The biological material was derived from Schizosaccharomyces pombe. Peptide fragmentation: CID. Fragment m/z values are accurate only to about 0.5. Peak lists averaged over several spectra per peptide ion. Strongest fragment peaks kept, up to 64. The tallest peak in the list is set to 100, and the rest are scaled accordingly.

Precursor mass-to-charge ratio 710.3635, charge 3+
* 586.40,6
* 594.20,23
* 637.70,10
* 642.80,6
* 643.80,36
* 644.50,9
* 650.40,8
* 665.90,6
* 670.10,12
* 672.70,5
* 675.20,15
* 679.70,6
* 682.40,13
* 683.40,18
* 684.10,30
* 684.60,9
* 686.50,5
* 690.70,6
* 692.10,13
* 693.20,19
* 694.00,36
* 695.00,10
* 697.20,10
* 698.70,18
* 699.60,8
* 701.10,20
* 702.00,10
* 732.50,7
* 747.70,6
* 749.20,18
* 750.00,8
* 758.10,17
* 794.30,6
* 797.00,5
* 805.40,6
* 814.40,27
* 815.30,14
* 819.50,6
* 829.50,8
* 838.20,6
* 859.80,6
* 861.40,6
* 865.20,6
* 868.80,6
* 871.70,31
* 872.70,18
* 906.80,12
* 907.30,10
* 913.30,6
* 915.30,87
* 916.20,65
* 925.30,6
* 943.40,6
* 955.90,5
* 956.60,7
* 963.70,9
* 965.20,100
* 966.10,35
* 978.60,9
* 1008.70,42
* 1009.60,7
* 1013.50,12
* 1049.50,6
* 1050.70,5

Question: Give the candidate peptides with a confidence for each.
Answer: LSVSDLQSLHPLFDEDVSK
Posterior probability: 99%

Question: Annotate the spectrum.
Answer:
m/z 643.80: y17^3
m/z 650.40: y11^2
m/z 694.00: y12^2
m/z 758.10: y13^2
m/z 814.40: y14^2
m/z 871.70: y15^2
m/z 915.30: y16^2
m/z 943.40: b9
m/z 965.20: y17^2
m/z 1008.70: y18^2
m/z 1049.50: y9